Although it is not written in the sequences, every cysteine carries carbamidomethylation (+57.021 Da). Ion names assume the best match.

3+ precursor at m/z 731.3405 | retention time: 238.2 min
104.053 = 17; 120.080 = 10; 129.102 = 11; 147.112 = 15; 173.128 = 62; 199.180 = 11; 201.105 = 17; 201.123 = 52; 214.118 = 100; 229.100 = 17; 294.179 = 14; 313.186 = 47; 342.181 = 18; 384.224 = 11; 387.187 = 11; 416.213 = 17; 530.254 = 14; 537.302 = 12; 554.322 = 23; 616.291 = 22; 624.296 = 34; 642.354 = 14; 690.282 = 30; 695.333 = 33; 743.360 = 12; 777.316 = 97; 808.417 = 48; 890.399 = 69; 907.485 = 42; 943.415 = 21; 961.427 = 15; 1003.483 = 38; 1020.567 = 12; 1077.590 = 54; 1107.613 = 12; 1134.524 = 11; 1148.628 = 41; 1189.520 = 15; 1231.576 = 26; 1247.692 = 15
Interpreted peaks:
- y1+ +K, 147.112
- y4+ +GPD, 416.213
- y5+ +N, 530.254
- y6+ +C, 690.282
- y7+ +S, 777.316
- y8+ +L, 890.399
- y9+ +L, 1003.483
- y10+ +M, 1134.524
- y11+ +P, 1231.576
- y11++, 616.291
- b2+ +SL, 201.123
- b4+ +AD, 387.187
- b7+ +LQD, 743.360
- b9+ +MS, 961.427
- b11+ +PM, 1189.520
- y1-H2O+, 129.102
- b9-H2O+, 943.415
- a2+, 173.128
- int PM-CO, 201.105
- int PM, 229.100
- int PML, 342.181
- imm. M, 104.053
Top candidate: SLADLQDMSPMLLSCNGPDK
Match confidence: near certain
Molecular formula: C90H150N24O33S3; Error: +1.7 ppm; Intensity explained: 53%; Neutral mass: 2191.000 Da

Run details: The sample derives from Homo sapiens. Conditions of this sample: material: primary fallopian tube epithelial cells. Fragmentation used: HCD.